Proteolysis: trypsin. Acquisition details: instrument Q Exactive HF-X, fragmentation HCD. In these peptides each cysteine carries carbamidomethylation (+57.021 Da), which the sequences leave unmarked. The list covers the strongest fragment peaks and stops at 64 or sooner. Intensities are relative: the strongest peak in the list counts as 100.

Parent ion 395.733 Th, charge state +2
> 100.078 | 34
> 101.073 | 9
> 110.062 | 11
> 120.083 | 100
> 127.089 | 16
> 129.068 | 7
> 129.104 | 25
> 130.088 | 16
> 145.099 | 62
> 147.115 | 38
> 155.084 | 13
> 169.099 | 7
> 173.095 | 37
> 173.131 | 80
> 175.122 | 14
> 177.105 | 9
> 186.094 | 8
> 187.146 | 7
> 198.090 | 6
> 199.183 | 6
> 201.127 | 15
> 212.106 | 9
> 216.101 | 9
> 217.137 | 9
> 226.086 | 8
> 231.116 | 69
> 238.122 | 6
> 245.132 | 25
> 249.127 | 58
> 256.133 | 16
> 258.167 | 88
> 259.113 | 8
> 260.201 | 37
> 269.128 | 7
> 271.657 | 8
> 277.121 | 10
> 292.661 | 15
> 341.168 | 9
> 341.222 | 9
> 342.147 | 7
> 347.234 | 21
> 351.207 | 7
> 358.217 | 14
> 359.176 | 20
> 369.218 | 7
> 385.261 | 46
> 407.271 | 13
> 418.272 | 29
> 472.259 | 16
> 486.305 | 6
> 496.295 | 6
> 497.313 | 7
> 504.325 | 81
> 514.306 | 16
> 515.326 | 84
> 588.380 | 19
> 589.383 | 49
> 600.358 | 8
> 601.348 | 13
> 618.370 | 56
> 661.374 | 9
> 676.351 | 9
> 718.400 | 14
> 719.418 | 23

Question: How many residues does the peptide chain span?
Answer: Its length is 7 residues.

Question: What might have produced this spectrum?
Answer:
1) ATNPFLK, probability 99%

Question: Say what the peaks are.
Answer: immonium F (120.083); y1-18 (129.104); y1-17 (130.088); a2 (145.099); y1 (147.115); b2-18 (155.084); b2 (173.095); y2 (260.201); b3-18 (269.128); y6-18^2 (351.207); PFL internal (358.217); NPF internal (359.176); y3 (407.271); NPFL internal (472.259); y4 (504.325); y5-17 (601.348); y5 (618.370); y6 (719.418)

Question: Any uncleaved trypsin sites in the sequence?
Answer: It has none.

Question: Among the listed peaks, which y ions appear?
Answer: y1, y2, y3, y4, y5 and y6.

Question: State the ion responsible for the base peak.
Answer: The identity of the m/z 120.083 peak is immonium F: the immonium ion of phenylalanine.